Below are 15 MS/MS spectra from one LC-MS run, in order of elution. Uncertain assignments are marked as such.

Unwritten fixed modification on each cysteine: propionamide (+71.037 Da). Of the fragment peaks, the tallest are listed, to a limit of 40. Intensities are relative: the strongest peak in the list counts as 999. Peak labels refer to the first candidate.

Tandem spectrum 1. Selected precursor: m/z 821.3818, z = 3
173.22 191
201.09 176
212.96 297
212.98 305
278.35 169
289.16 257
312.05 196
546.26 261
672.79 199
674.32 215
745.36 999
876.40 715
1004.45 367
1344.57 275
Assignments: 745.36 = y6 | 876.40 = y7 | 1004.45 = y8 | 1344.57 = b12 | 546.26 = y4 | 289.16 = y2 | 674.32 = y5 | 672.79 = b12^2+ | 201.09 = internal EA
Candidate sequences:
1) EVQADKEQSEAELQMAQQENR isolated at M+1 (0.90)
PTMs: none; Molecular formula: C98H161N31O41S; Calculated mass: 2460.1187 Da; Matched intensity: 75%; Precursor neutral mass: 2461.124 Da (M+1 peak)

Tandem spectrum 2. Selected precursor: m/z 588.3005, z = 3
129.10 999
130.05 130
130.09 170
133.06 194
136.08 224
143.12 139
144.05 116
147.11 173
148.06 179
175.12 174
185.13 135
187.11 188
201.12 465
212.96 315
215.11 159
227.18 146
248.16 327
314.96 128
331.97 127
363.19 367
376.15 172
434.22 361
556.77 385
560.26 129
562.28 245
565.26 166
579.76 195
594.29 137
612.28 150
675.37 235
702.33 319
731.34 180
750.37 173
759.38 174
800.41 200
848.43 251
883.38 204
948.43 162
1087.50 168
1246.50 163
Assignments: 129.10 = y1-H2O | 363.19 = y3 | 434.22 = y4 | 248.16 = y2 | 562.28 = y5 | 675.37 = y6 | 800.41 = b8 | 187.11 = a2 | 147.11 = y1 | 130.09 = y1-NH3 | 215.11 = b2
Candidate sequences:
1) DVLKGESAASEIQADTK isolated at M+1 (0.99)
PTMs: none; Molecular formula: C73H124N20O30; Calculated mass: 1760.8792 Da; Matched intensity: 38%; Precursor neutral mass: 1761.880 Da (M+1 peak)

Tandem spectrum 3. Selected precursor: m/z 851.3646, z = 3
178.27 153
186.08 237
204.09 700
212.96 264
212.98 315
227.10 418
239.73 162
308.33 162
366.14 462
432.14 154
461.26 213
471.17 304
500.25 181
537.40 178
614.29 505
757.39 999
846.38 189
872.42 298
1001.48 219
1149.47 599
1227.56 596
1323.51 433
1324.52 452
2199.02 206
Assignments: 757.39 = y6 | 1149.47 = b9 | 1227.56 = y10 | 614.29 = y10^2+ | 1324.52 = b10 isotope | 1323.51 = b10 | 227.10 = internal PE | 471.17 = internal PEED | 872.42 = y7 | 1001.48 = y8 | 461.26 = y3 | 846.38 = b7
Candidate sequences:
1) GPVYHEYCECPEEDPQAWQK isolated at M+2 (0.90)
PTMs: only the fixed ones; Molecular formula: C112H156N28O37S2; Calculated mass: 2549.0628 Da; Matched intensity: 62%; Precursor neutral mass: 2551.072 Da (M+2 peak)

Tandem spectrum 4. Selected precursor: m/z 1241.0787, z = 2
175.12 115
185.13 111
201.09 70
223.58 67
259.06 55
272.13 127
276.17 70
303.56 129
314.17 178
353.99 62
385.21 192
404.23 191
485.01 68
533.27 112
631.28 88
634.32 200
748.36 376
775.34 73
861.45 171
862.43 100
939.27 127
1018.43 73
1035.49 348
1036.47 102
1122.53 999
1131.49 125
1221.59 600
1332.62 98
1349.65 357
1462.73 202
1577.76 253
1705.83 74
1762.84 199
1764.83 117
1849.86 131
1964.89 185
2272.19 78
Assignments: 1122.53 = y9 | 1221.59 = y10 | 748.36 = y6 | 1349.65 = y11 | 1035.49 = y8 | 1577.76 = y13 | 1462.73 = y12 | 634.32 = y5 | 1762.84 = y15 | 385.21 = b4 | 404.23 = y3 | 1964.89 = y17 | 314.17 = b3 | 861.45 = y7 | 1849.86 = y16 | 272.13 = internal AEA | 1131.49 = b11 | 175.12 = y1 | 533.27 = y4 | 185.13 = b2 | 1332.62 = y11-NH3 | 631.28 = b6 | 1705.83 = y14 | 775.34 = b8 | 1018.43 = b10 | 276.17 = y2 | 201.09 = internal AE
Candidate sequences:
1) LAEAMDSGQDLQVSCLNTEQTR isolated at M+1 (0.99)
PTMs: only the fixed ones; Molecular formula: C99H166N30O40S2; Calculated mass: 2479.1319 Da; Matched intensity: 86%; Precursor neutral mass: 2480.143 Da (M+1 peak)

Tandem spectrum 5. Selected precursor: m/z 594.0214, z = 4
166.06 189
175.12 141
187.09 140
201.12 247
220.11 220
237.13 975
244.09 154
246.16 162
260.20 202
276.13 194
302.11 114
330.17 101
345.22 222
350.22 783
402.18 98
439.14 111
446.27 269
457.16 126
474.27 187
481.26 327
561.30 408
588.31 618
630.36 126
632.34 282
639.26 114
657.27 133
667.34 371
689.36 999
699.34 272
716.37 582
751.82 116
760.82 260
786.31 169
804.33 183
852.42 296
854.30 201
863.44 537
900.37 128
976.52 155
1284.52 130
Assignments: 689.36 = y6 | 237.13 = b2 | 350.22 = b3 | 561.30 = y4 | 667.34 = b5 | 481.26 = b4 | 852.42 = y7 | 632.34 = y5 | 446.27 = y3 | 760.82 = b12^2+ | 260.20 = y2 | 244.09 = internal GAD | 751.82 = b12-H2O^2+ | 302.11 = internal DW
Candidate sequences:
1) VHIMWPNDHCSEYGADWLK isolated at M+1 (0.99)
PTMs: only the fixed ones; Molecular formula: C107H150N28O30S2; Calculated mass: 2371.0514 Da; Matched intensity: 50%; Precursor neutral mass: 2372.056 Da (M+1 peak)

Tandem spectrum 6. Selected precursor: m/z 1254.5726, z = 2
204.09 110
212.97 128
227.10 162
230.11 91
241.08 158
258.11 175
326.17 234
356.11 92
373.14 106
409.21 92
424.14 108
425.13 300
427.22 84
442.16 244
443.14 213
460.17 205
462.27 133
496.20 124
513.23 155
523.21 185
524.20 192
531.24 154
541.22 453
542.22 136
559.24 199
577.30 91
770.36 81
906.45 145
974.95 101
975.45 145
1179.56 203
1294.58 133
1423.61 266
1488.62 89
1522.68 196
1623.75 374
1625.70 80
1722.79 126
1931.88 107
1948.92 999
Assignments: 1948.92 = y18 | 541.22 = b5-H2O | 1623.75 = y15 | 1423.61 = y13 | 442.16 = b4-H2O | 326.17 = internal VPE | 443.14 = b4-NH3 | 460.17 = b4 | 1179.56 = y11 | 559.24 = b5 | 1522.68 = y14 | 258.11 = b2 | 227.10 = internal PE | 241.08 = b2-NH3 | 531.24 = a5 | 975.45 = y18^2+ isotope | 906.45 = y8 | 542.22 = b5-NH3 | 462.27 = y4 | 1294.58 = y12 | 1722.79 = y16 | 1931.88 = y18-NH3 | 373.14 = b3 | 974.95 = y18^2+ | 356.11 = b3-NH3 | 230.11 = a2 | 577.30 = y5 | 427.22 = internal PEVT
Candidate sequences:
1) QEDSVPEVTVEDSGESLEDLMAK isolated at M+1 (0.99)
PTMs: none; Molecular formula: C103H167N25O45S; Calculated mass: 2506.1269 Da; Matched intensity: 78%; Precursor neutral mass: 2507.131 Da (M+1 peak)

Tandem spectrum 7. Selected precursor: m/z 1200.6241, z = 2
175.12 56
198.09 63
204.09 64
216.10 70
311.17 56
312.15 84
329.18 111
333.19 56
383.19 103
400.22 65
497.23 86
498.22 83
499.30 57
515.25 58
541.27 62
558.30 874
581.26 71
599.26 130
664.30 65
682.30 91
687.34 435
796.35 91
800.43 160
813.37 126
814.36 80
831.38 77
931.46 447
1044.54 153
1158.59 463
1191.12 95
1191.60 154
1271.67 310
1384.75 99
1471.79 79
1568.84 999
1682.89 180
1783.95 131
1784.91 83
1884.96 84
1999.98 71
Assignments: 1568.84 = y14 | 558.30 = y5 | 1158.59 = y10 | 931.46 = y8 | 687.34 = y6 | 1271.67 = y11 | 1682.89 = y15 | 800.43 = y7 | 1191.60 = precursor-NH3^2+ | 1044.54 = y9 | 1783.95 = y16 | 599.26 = b6-NH3 | 813.37 = b8-H2O | 329.18 = b3 | 383.19 = b4-NH3 | 1384.75 = y12 | 497.23 = b5-H2O | 312.15 = b3-NH3 | 498.22 = b5-NH3 | 814.36 = b8-NH3 | 1471.79 = y13 | 831.38 = b8 | 216.10 = b2 | 400.22 = b4 | 198.09 = b2-H2O | 541.27 = y5-NH3 | 515.25 = b5 | 175.12 = y1 | 333.19 = y3 | 311.17 = b3-H2O
Candidate sequences:
1) QSLADTTNPSLINIMIEPQGTR isolated at M+1 (0.99)
PTMs: none; Molecular formula: C101H171N29O36S; Calculated mass: 2398.2162 Da; Matched intensity: 88%; Precursor neutral mass: 2399.234 Da (M+1 peak)

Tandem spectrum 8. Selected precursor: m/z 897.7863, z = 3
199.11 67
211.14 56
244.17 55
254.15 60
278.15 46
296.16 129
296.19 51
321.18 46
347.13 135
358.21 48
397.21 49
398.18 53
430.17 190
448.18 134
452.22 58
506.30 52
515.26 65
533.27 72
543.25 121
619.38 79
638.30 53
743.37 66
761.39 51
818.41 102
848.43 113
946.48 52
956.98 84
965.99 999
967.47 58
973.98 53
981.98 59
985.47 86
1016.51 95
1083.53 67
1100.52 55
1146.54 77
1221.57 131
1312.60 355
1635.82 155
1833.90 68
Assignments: 965.99 = y17^2+ | 1312.60 = y11 | 430.17 = b4-H2O | 1635.82 = y14 | 347.13 = b3 | 448.18 = b4 | 296.16 = internal TPP | 543.25 = b5-H2O | 848.43 = y7 | 818.41 = y14^2+ | 1016.51 = y18^2+ | 956.98 = y17-H2O^2+ | 619.38 = internal PPTPII | 1833.90 = y16 | 199.11 = internal TP | 743.37 = b7-H2O | 452.22 = y4 | 967.47 = y8-H2O | 211.14 = internal PI | 1100.52 = y9 | 638.30 = y5 | 506.30 = internal PPTPI | 761.39 = b7 | 397.21 = internal TPPT | 278.15 = internal TPP-H2O | 321.18 = y3
Candidate sequences:
1) AGW[+31.9898]TIVTPPTPIIPDDHPLWMSSK (0.85)
PTMs: dioxidation on W3; Molecular formula: C124H187N29O36S; Calculated mass: 2690.3414 Da; Matched intensity: 79%; Precursor neutral mass: 2690.337 Da

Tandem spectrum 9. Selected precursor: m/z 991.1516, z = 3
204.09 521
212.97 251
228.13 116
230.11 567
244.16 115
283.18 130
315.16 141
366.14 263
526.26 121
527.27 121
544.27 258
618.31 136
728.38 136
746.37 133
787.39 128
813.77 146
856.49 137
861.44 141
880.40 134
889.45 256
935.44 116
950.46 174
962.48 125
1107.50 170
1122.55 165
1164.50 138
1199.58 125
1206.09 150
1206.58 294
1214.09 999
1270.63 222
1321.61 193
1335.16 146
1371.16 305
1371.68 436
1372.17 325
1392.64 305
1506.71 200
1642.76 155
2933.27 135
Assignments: 1214.09 = y22^2+ | 230.11 = b2 | 1392.64 = y12 | 1371.16 = y25^2+ | 1206.58 = y10 | 544.27 = b5 | 1270.63 = y23^2+ | 1321.61 = y11 | 950.46 = y17^2+ | 1107.50 = y9 | 1642.76 = y14 | 315.16 = internal SNL | 618.31 = y5 | 527.27 = b5-H2O isotope | 526.26 = b5-H2O | 228.13 = internal NL
Candidate sequences:
1) TQSNLPTSLEGLSHLADVDLSCNDLTR isolated at M+1 (0.90)
PTMs: only the fixed ones; Molecular formula: C123H204N36O47S; Calculated mass: 2969.4400 Da; Matched intensity: 48%; Precursor neutral mass: 2970.433 Da (M+1 peak)

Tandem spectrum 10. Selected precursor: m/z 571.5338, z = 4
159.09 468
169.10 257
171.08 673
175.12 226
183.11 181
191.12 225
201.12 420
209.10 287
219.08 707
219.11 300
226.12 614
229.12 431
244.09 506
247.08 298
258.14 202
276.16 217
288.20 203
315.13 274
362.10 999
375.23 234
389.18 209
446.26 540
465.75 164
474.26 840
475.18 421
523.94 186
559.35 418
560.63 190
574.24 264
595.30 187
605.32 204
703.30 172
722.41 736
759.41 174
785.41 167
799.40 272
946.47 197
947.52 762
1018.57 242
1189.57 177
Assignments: 362.10 = b3 | 474.26 = y8^2+ | 947.52 = y8 | 722.41 = y6 | 219.08 = a2 | 226.12 = internal PQ | 446.26 = y4 | 244.09 = internal NE | 229.12 = internal DL | 475.18 = b4 | 201.12 = internal DL-CO | 559.35 = y5 | 219.11 = internal AF | 247.08 = b2 | 315.13 = internal NEA | 169.10 = internal AP | 1018.57 = y9 | 375.23 = y3 | 191.12 = internal AF-CO | 276.16 = y2 | 389.18 = internal PQY | 258.14 = y2-H2O | 703.30 = b6 | 465.75 = y8-NH3^2+
Candidate sequences:
1) DMDLVEVNEAFAPQYLAVEK isolated at M+2 (0.98)
PTMs: none; Molecular formula: C102H157N23O34S; Calculated mass: 2280.0984 Da; Matched intensity: 72%; Precursor neutral mass: 2282.106 Da (M+2 peak)

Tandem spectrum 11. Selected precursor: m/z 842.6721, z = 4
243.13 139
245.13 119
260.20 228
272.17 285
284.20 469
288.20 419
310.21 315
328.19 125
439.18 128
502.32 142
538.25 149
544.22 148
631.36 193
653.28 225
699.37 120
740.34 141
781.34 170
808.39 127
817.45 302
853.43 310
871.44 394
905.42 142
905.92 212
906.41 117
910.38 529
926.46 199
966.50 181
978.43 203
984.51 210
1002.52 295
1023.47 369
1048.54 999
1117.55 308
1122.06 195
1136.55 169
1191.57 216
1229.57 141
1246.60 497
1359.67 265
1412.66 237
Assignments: 1246.60 = y10 | 284.20 = internal IIG | 871.44 = b8 | 310.21 = b3-H2O | 853.43 = b8-H2O | 1117.55 = y9 | 817.45 = y6 | 1002.52 = y8 | 1359.67 = y11 | 260.20 = y2 | 653.28 = internal PPEDVD | 1191.57 = y20^2+ | 984.51 = b9 | 631.36 = y5 | 966.50 = b9-H2O | 538.25 = internal PPEDV | 502.32 = y4 | 1229.57 = y10-NH3 | 439.18 = internal PPED
Candidate sequences:
1) LTIIGEEDLPPEDVDQELIEDGQWEEILK isolated at M+2 (0.90)
PTMs: none; Molecular formula: C149H233N33O55; Calculated mass: 3364.6450 Da; Matched intensity: 49%; Precursor neutral mass: 3366.659 Da (M+2 peak)

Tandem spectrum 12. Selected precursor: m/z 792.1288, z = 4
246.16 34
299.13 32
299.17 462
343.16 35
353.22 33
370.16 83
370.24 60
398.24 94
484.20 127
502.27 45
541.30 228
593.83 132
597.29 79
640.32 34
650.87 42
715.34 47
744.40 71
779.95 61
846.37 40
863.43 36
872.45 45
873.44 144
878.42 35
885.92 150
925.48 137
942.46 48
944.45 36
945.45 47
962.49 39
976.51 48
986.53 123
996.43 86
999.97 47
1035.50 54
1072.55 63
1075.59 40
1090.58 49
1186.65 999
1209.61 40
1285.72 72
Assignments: 541.30 = y5 | 885.92 = y15^2+ | 925.48 = y8 | 996.43 = b9 | 1072.55 = y9 | 1035.50 = y18^2+ | 942.46 = y16^2+ | 999.97 = y17^2+ | 715.34 = y6 | 1209.61 = y10 | 343.16 = internal GVAD
Candidate sequences:
1) ALIDM[+15.9949]YSEGVADLGEMIMHFPLCPPAEK isolated at M+1 (0.90)
PTMs: oxidation on M5; Molecular formula: C140H218N32O43S4; Calculated mass: 3163.4738 Da; Matched intensity: 23%; Precursor neutral mass: 3164.486 Da (M+1 peak)

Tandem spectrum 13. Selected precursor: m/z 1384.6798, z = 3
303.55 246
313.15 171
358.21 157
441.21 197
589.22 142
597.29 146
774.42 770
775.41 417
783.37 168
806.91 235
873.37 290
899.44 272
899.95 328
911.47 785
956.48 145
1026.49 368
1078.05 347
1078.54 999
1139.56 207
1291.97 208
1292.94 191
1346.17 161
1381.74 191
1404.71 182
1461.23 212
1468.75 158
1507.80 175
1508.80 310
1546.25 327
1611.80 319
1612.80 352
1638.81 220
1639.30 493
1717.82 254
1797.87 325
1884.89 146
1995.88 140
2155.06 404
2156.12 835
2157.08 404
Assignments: 1078.54 = y18^2+ isotope | 911.47 = y7 | 774.42 = y6 | 1639.30 = y27^2+ | 2155.06 = y18 | 1026.49 = y8 | 1612.80 = y14 isotope | 1078.05 = y18^2+ | 899.95 = y15^2+ isotope | 1546.25 = y26^2+ | 1797.87 = y15 | 1611.80 = y14 | 873.37 = b9 | 899.44 = y15^2+ | 1461.23 = y24^2+ | 1291.97 = y34^3+ | 1139.56 = y9 | 441.21 = internal PAGSQ | 313.15 = internal PAGS | 1346.17 = y22^2+ | 589.22 = b6 | 1995.88 = b18
Candidate sequences:
1) M[+15.9949]EPAGSQGVWGLDDFQ[+0.9840]FLPFIWGSSQLIDHPYLEPR isolated at M+2 (0.80)
Precursor neutral mass: 4151.018 Da (M+2 peak)

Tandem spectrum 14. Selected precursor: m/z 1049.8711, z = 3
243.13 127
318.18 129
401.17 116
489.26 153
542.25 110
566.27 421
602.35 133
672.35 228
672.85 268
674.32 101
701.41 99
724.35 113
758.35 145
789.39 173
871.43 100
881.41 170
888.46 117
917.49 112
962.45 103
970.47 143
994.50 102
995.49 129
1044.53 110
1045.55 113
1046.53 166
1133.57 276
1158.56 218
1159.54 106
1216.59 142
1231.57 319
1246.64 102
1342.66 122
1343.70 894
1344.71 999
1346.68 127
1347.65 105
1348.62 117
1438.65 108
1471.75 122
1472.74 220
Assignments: 1344.71 = y12 isotope | 1343.70 = y12 | 1133.57 = y10 | 672.85 = y12^2+ isotope | 672.35 = y12^2+ | 1472.74 = y13 | 1046.53 = y9 | 489.26 = y4 | 758.35 = b7-NH3 | 1216.59 = b12 | 602.35 = y5 | 243.13 = internal LE | 888.46 = b8 | 917.49 = y8 | 542.25 = internal PLSED | 1044.53 = b10 | 1347.65 = b13 | 1246.64 = y11 | 871.43 = b8-NH3 | 701.41 = y6
Candidate sequences:
1) TSLLDNMIGVGDMVLLEPLSEDTVIDNLK isolated at M+3 (0.90)
PTMs: none; Molecular formula: C136H230N32O48S2; Calculated mass: 3143.5982 Da; Matched intensity: 60%; Precursor neutral mass: 3146.591 Da (M+3 peak)

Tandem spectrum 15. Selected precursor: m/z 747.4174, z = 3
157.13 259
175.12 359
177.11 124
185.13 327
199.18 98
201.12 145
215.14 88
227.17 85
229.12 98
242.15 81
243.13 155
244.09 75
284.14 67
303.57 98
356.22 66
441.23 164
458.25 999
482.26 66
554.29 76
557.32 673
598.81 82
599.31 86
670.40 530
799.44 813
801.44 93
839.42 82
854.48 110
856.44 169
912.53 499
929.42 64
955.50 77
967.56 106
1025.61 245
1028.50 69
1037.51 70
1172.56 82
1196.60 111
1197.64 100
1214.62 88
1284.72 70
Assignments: 458.25 = y3 | 799.44 = y6 | 557.32 = y4 | 670.40 = y5 | 912.53 = y7 | 175.12 = y1 | 185.13 = b2 | 157.13 = a2 | 1025.61 = y8 | 856.44 = b8 | 441.23 = y3-NH3 | 243.13 = internal LE | 201.12 = internal SL | 1196.60 = b12-H2O | 229.12 = internal LD | 199.18 = internal LL-CO | 215.14 = internal LE-CO | 1214.62 = b12 | 227.17 = internal LL | 839.42 = b8-NH3 | 955.50 = b9 | 244.09 = internal NE | 1284.72 = y11 | 284.14 = internal PW | 482.26 = b5-H2O | 356.22 = internal LLE
Candidate sequences:
1) ALLDSLNEVSTALLELVPWR isolated at M+1 (0.99)
PTMs: none; Molecular formula: C102H167N25O31; Calculated mass: 2238.2260 Da; Matched intensity: 84%; Precursor neutral mass: 2239.230 Da (M+1 peak)

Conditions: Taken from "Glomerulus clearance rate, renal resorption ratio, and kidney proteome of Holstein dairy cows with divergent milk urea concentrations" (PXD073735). The sample derives from Bos taurus. Peptides were produced with trypsin as the protease. The peptides were measured on Q Exactive HF.